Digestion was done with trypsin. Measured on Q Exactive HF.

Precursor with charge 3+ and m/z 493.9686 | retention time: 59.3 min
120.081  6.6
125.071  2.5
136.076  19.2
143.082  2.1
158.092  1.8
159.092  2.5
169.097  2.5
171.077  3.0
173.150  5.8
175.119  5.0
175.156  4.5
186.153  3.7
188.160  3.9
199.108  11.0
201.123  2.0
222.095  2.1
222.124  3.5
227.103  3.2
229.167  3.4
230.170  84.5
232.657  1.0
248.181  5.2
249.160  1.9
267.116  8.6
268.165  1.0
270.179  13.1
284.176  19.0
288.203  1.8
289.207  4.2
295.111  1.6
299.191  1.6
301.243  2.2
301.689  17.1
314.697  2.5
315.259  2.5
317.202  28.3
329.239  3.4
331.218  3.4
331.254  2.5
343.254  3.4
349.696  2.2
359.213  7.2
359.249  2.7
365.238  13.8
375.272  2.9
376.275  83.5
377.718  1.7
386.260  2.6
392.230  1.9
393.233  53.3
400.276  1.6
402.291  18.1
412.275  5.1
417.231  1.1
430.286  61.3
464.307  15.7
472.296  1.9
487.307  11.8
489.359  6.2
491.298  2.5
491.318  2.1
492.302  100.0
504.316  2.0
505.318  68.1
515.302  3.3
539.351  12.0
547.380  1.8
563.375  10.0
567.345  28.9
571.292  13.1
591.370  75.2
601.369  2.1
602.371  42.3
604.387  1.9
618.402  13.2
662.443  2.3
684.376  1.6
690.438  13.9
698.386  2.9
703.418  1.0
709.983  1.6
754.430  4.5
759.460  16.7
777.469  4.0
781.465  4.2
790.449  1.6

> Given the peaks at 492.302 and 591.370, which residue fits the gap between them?
With a residue mass of 99.068, valine (V) matches the gap of 99.068.

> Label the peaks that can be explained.
y1 = 376.275, y2 = 505.318, y3 = 602.371, y3^2+ = 301.689, y4 = 703.418, y5 = 790.449, b1 = 393.233, b2 = 492.302, b3 = 591.370, b4 = 690.438, b5 = 777.469, y1-17 = 359.249, y2-18 = 487.307, b5-18 = 759.460, a1 = 365.238, a2 = 464.307, a3 = 563.375, a4 = 662.443, internal-TP = 199.108, internal-PE = 227.103, Imm-Y = 136.076, whole tag = 230.170

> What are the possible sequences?
(+229.16)-YVVVSTPEK(+229.16)
How sure: 90%
Probable co-eluting peptide: (+229.16)-SLHMYLEK(+229.16) (3+), giving b2 = 430.286, b3 = 567.345, y3 = 618.402, b4 = 698.386, y4 = 781.465